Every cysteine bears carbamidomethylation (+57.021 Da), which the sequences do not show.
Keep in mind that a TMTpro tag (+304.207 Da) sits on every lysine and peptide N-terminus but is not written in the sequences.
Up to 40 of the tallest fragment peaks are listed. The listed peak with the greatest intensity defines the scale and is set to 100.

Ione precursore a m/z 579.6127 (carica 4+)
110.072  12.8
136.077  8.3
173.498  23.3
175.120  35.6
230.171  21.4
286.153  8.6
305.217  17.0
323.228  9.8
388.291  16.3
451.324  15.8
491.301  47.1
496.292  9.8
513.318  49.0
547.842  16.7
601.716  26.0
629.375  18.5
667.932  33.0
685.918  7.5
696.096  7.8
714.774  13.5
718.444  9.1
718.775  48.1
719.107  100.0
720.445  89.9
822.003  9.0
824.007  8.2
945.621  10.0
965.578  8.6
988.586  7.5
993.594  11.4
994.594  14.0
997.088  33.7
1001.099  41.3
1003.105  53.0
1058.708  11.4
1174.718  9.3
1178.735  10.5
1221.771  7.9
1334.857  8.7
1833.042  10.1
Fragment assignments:
136.077 → Imm-Y
175.120 → y1
286.153 → y2-17
305.217 → tag ion
491.301 → b3^2
496.292 → y4-17
513.318 → y4
547.842 → b4^2
601.716 → b7^3
629.375 → b5^2
667.932 → y8^2
685.918 → b6^2
945.621 → y5
1058.708 → y6
1221.771 → y7
1334.857 → y8
Best candidate: KEDLYLKPIQR 99%
Modified residues: only the fixed ones
Matched intensity: 35%
Bond coverage: 6 of 10
Species: Mus musculus
Neutral mass: 2314.422 Da
Residues whose order the peaks leave open: K1-D3, P8-Q10

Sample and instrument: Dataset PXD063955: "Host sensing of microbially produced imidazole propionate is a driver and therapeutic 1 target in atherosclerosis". The sample was taken from Mus musculus. The peptides come from proteins digested with trypsin. The instrument in this experiment was Orbitrap Fusion; ions were fragmented by HCD.